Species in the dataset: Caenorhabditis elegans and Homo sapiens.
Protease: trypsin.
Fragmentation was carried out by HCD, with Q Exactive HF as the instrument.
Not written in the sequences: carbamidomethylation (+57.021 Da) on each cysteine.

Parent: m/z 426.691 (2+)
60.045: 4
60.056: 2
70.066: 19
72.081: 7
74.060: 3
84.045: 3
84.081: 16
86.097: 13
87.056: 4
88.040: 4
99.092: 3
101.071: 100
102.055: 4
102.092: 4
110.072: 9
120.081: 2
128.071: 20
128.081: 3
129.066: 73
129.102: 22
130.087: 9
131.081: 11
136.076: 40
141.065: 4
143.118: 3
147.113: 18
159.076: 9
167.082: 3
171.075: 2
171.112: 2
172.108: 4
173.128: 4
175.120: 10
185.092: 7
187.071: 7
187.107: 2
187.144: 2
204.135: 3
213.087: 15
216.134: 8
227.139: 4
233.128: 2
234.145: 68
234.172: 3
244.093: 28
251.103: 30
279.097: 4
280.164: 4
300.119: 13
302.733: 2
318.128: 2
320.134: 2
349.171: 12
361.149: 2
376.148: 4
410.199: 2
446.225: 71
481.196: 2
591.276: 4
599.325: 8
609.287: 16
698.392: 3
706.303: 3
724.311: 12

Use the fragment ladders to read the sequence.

The neutral mass of the precursor (m/z 426.691, 2+) is 851.367 Da.

y series, read from the C-terminus, beginning at water plus a proton (19.018):
y1 147.113: +128.095 = K
y2 234.145: +87.032 = S
y3 349.171: +115.026 = D
y4 446.225: +97.054 = P
y5 609.287: +163.062 = Y
y6 724.311: +115.024 = D
Remaining mass between the last y ion and MH+: 128.06 = a mass that would fit Q, or A + G

Stepping through the b ions from the N-terminus, beginning from a proton (1.007):
b(n) 129.066: +128.059 = a mass that would fit Q, or A + G
b(n) 244.093: +115.027 = D

Putting the steps together: {128.059}DYPDSK. This is not a full sequence.

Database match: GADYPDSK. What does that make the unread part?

128.059 Da is GA, whose residues add up to 128.059.
Its calculated mass is 851.366 Da, and the precursor gives 851.367.

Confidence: high, 99%
Annotation: 60.045 [imm(S)], 70.066 [imm(P)], 84.081 [imm(K-17)], 88.040 [imm(D)], 101.071 [a2], 129.066 [b2], 129.102 [y1-18], 130.087 [y1-17], 136.076 [imm(Y)], 147.113 [y1], 159.076 [internal AD-28], 185.092 [internal PD-28], 187.071 [internal AD], 213.087 [internal PD], 216.134 [y2-18], 234.145 [y2], 244.093 [b3], 251.103 [internal DY-28], 279.097 [internal DY], 300.119 [internal PDS], 349.171 [y3], 376.148 [internal DYP], 446.225 [y4], 591.276 [y5-18], 609.287 [y5], 706.303 [y6-18], 724.311 [y6]